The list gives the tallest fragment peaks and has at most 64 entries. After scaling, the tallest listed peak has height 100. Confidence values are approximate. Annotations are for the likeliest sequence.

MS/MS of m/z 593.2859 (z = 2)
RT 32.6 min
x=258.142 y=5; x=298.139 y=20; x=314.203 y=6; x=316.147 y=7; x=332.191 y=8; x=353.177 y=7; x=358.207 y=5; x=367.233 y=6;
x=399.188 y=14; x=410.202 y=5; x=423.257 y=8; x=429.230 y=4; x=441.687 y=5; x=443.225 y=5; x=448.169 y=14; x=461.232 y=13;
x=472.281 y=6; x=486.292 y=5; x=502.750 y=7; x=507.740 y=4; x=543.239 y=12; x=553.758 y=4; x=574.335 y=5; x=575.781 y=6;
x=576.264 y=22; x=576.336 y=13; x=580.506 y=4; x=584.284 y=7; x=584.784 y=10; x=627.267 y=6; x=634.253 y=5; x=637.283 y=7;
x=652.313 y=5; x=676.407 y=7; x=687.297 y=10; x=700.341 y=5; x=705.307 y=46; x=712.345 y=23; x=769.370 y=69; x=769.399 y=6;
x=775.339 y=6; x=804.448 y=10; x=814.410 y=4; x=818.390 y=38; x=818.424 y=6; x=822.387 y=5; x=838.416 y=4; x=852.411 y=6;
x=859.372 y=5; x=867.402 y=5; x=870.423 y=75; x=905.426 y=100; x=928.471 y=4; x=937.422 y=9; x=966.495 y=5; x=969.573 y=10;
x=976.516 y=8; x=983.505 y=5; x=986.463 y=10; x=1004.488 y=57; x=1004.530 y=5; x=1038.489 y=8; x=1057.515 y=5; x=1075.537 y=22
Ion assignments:
423.257: y3 +LYK
712.345: y6 +SSD
769.370: y7 +G
870.423: y8 +T
983.505: y9 +L
316.147: b3 +DSL
852.411: y8-H2O
298.139: b3-H2O
399.188: b4-H2O
543.239: b6-H2O
584.284: prec-H2O 2+
Potential peptides:
#1 DSLTGSSDLYK: 99%
Modified residues: none
Molecular formula: C50H80N12O21
Cleavages seen: 5 of 10
Protein match: Pumilio homolog 1 (PUM1, Q14671)
Measured neutral mass: 1184.557 Da

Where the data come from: organism=Homo sapiens. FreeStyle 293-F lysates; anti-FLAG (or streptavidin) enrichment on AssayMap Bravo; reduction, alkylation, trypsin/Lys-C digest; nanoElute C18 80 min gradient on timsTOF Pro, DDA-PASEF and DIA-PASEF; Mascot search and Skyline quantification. Conditions of this sample: strain: FreeStyle 293-F; material: cells; treatment: biotinylated GCGR antagonist; dose: 1 µM; time: 10 min. Digestion of the proteins employed trypsin.